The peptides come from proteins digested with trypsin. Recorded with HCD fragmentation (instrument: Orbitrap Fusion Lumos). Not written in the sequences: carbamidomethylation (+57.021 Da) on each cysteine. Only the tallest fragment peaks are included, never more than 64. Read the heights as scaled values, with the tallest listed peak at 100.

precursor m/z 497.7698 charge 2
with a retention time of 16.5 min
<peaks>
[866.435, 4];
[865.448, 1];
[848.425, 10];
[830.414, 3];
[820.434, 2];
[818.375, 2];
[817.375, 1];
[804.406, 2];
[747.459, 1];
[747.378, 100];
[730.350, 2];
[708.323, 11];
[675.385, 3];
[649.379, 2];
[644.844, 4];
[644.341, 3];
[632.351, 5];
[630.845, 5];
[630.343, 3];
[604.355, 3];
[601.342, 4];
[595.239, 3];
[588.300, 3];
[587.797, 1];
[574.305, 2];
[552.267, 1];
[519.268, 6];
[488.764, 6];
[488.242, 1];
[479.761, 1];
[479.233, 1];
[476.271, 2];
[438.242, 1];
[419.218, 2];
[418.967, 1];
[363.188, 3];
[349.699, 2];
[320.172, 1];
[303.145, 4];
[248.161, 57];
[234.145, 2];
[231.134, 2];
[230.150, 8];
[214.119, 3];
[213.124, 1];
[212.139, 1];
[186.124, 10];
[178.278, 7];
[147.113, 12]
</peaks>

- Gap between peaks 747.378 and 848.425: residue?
  Gap of 101.047 observed, consistent with residue mass 101.048 for threonine (T).

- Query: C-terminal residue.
  Residue: lysine (K).

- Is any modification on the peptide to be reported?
  No, nothing to report.

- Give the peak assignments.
  147.113 = y1; 230.150 = y2-H2O; 231.134 = y2-NH3; 248.161 = y2; 303.145 = b2-NH3; 320.172 = b2; 363.188 = y3; 476.271 = y4; 488.764 = precursor-H2O 2+; 519.268 = b4; 604.355 = a5; 632.351 = b5; 730.350 = b6-NH3; 747.378 = b6; 820.434 = a7; 830.414 = b7-H2O; 848.425 = b7

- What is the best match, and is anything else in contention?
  {"YRAQLDTK": "99%"}

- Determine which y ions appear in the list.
  y1, y2, y3 and y4.

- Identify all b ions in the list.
  b2, b4, b5, b6 and b7.

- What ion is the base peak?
  At m/z 747.378: b6, corresponding to the first 6 residues (YRAQLD), charge 1+.

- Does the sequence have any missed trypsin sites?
  n = 1; after R2.